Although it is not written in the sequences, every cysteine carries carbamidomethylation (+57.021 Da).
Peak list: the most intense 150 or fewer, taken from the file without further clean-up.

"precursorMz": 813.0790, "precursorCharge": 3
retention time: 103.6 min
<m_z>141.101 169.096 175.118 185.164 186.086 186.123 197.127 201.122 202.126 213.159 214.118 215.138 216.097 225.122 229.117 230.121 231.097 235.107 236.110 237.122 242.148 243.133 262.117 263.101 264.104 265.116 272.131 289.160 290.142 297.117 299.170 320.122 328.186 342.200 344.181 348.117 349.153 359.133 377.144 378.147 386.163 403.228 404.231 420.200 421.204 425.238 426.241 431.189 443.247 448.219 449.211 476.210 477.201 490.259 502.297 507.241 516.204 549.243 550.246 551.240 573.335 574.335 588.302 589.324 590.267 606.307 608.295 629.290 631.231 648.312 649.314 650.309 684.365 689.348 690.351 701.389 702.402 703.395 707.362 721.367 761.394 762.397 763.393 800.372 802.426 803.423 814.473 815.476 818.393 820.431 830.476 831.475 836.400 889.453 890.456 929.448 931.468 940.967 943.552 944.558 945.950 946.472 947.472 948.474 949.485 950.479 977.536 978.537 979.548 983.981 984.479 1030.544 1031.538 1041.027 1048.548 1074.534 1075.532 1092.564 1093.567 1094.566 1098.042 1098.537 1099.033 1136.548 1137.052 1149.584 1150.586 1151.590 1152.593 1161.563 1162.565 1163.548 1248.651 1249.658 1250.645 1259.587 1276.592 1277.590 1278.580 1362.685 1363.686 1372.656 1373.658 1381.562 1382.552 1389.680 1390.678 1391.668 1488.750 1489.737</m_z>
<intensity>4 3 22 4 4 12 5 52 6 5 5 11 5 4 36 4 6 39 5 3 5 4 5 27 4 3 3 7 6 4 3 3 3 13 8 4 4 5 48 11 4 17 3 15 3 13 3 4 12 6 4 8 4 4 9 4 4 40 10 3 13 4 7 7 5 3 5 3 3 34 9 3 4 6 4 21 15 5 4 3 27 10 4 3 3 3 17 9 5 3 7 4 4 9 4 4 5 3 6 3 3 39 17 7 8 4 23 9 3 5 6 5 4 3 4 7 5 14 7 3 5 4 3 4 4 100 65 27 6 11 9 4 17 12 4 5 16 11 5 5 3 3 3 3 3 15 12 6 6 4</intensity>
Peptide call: DILTYTELVLDSQGQLVEMNR
P(correct): 99%
Modified residues: none; Calculated monoisotopic mass: 2436.2206 Da; Mass error: -2.2 ppm; Backbone bonds with an ion: 19 of 20; Source protein: Acetyl-CoA carboxylase 2 (ACACB, O00763); Protein positions: 1741-1761; Species: Homo sapiens; Measured neutral mass: 2436.215 Da; Residues the ladder does not order: D1-I2
Peaks accounted for:
| m/z | ion |
|---|---|
| 175.118 | y1 |
| 289.160 | y2 |
| 420.200 | y3 |
| 549.243 | y4 |
| 648.312 | y5 |
| 761.394 | y6 |
| 889.453 | y7 |
| 946.472 | y8 |
| 1074.534 | y9 |
| 1161.563 | y10 |
| 1276.592 | y11 |
| 1389.680 | y12 |
| 1488.750 | y13 |
| 229.117 | b2 |
| 342.200 | b3 |
| 443.247 | b4 |
| 606.307 | b5 |
| 707.362 | b6 |
| 836.400 | b7 |
| 949.485 | b8 |
| 1048.548 | b9 |
| 272.131 | y2-NH3 |
| 929.448 | y8-NH3 |
| 1372.656 | y12-NH3 |
| 425.238 | b4-H2O |
| 588.302 | b5-H2O |
| 689.348 | b6-H2O |
| 818.393 | b7-H2O |
| 931.468 | b8-H2O |
| 1030.544 | b9-H2O |
| 201.122 | a2 |
| 185.164 | internal LV-CO |
| 186.086 | internal QG |
| 197.127 | internal LT-H2O |
| 213.159 | internal LV |
| 215.138 | internal LT |
| 216.097 | internal SQ |
| 225.122 | internal EL-H2O |
| 231.097 | internal TE |
| 237.122 | internal TY-CO |
| 242.148 | internal QL |
| 243.133 | internal EL |
| 265.116 | internal TY |
| 299.170 | internal GQL |
| 328.186 | internal VLD |
| 344.181 | internal TEL |
| 507.241 | internal YTEL |
| 202.126 | a2 M+1 |
| 230.121 | b2 M+1 |
| 421.204 | y3 M+1 |
| 426.241 | b4-H2O M+1 |
| 550.246 | y4 M+1 |
| 649.314 | y5 M+1 |
| 690.351 | b6-H2O M+1 |
| 762.397 | y6 M+1 |
| 890.456 | y7 M+1 |
| 947.472 | y8 M+1 |
| 948.474 | y8 M+2 |
| 1031.538 | b9-H2O M+1 |
| 1075.532 | y9 M+1 |
| 1162.565 | y10 M+1 |
| 1277.590 | y11 M+1 |
| 1373.658 | y12-NH3 M+1 |
| 1390.678 | y12 M+1 |

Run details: The sample was obtained from Homo sapiens. Peptides were generated by digestion with trypsin. Measured on Q Exactive.